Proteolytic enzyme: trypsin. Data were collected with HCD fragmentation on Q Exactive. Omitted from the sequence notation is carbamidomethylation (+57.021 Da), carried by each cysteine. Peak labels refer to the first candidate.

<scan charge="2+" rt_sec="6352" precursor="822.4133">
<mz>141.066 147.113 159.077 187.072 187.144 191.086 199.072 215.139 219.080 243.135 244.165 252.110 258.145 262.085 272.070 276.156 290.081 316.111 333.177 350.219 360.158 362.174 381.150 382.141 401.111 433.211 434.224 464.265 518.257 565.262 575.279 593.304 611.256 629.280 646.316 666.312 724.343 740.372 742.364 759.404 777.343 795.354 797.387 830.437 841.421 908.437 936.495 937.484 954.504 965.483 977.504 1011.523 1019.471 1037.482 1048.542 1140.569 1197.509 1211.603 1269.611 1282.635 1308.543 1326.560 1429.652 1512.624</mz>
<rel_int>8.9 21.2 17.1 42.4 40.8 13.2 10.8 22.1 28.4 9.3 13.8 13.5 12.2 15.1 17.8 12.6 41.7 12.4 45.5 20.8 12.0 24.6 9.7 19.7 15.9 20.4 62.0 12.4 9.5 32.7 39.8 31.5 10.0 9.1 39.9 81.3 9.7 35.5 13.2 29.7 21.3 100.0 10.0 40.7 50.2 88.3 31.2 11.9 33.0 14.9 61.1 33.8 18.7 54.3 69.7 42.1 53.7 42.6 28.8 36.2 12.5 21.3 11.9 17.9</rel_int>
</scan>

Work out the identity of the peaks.
147.113  y1 +K
276.156  y2 +E
518.257  y4 +NQ
575.279  y5 +G
646.316  y6 +A
759.404  y7 +L
830.437  y8 +A
977.504  y9 +F
1048.542  y10 +A
1211.603  y11 +Y
1282.635  y12 +A
215.139  b2 +TL
362.174  b3 +M(ox)
433.211  b4 +A
258.145  y2-18
187.144  a2
382.141  internal M(ox)AY

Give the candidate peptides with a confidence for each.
{"TLM(ox)AYAFALAGNQEK": 0.90}
Apparently also in the isolation window: VIHNEFTLGEECELETMTGEK, charge 3, m/z 822.71; its peaks: y3 333.177, b3 350.219, y4 434.224, b4 464.265, y5 565.262, b5 593.304, y6 666.312, b6 740.372, y7 795.354, b7 841.421, y8 908.437, b8 954.504, b9 1011.523, y9 1037.482, b10 1140.569, y10 1197.509, b11 1269.611, y11 1326.560, y13 1512.624